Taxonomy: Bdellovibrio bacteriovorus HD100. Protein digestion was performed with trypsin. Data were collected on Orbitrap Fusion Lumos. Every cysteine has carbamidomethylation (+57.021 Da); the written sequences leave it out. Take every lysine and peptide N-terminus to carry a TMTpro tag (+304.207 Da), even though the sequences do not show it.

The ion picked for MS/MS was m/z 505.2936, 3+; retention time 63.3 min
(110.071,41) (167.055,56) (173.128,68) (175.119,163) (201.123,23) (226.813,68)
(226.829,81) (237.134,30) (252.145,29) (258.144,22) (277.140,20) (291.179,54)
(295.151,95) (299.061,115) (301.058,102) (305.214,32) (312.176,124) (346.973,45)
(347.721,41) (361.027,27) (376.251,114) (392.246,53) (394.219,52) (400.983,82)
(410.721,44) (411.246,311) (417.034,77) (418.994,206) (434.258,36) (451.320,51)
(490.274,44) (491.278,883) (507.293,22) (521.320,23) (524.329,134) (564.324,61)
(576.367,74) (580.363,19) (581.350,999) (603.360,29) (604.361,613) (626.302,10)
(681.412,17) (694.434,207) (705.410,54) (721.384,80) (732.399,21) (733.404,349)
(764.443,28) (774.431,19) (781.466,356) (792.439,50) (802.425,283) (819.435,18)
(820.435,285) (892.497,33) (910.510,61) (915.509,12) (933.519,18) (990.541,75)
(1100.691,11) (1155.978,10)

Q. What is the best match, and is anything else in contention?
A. {"ADLESLGIVHR": 0.99}

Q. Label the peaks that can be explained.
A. 110.071 imm(H) | 173.128 int(SL-CO) | 175.119 y1 | 201.123 int(SL) | 237.134 int(VH) | 258.144 int(SLG) | 291.179 y5²⁺ | 295.151 y2-NH3 | 305.214 cleaved tag | 312.176 y2 | 347.721 y6²⁺ | 376.251 b1 | 394.219 y3-NH3 | 411.246 y3 | 491.278 b2 | 524.329 y4 | 564.324 y5-NH3 | 576.367 a3 | 581.350 y5 | 604.361 b3 | 694.434 y6 | 705.410 a4 | 733.404 b4 | 764.443 y7-NH3 | 781.466 y7 | 792.439 a5 | 802.425 b5-H2O | 820.435 b5 | 892.497 y8-H2O | 910.510 y8 | 915.509 b6-H2O | 933.519 b6 | 990.541 b7

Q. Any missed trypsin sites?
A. It has none.

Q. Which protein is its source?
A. Histidine kinase domain-containing protein (Bd3491, Q6MHP9), residues 350 to 360.

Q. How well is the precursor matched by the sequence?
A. Error +0.3 ppm vs. calculated m/z 505.2934.